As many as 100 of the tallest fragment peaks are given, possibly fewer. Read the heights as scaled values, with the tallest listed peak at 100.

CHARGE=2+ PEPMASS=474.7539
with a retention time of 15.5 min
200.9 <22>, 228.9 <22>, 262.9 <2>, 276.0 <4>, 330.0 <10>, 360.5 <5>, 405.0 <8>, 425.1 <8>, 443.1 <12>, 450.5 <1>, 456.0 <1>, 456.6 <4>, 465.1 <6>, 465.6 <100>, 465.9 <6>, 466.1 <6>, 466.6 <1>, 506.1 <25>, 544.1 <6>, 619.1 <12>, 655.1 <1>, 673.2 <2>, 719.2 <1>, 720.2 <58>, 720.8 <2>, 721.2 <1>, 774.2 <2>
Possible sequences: {"LESITTER": 0.95}
Modifications: none | Elemental formula: C39H69N11O16 | Calculated mass: 947.4924 Da | Source protein: Keratin, type II cytoskeletal 75 (KRT75, O95678) | Residues: 211-218 | Taxon: Homo sapiens | Neutral mass: 947.493 Da | Termini: one end was not made by the enzyme | Order not shown by the fragments: L1-S3, T6-R8
Peak labels: {"330.0": "b3", "405.0": "y3", "425.1": "b4-H2O", "443.1": "b4", "465.6": "prec-H2O^2+", "506.1": "y4", "544.1": "b5", "619.1": "y5"}

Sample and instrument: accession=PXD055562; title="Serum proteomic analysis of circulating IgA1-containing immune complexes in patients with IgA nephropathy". The material is from Homo sapiens. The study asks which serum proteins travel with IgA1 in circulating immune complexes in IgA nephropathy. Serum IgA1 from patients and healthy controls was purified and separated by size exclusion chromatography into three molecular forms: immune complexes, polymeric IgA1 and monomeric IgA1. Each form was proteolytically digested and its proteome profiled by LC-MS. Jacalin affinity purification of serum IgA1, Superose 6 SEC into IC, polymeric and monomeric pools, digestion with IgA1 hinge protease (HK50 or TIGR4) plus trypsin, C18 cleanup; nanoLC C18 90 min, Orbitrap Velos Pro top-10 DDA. Enzyme: trypsin. Spectra were acquired by CID fragmentation; the instrument was LTQ Orbitrap Velos. The fragment scans are low resolution (about ±0.5 m/z).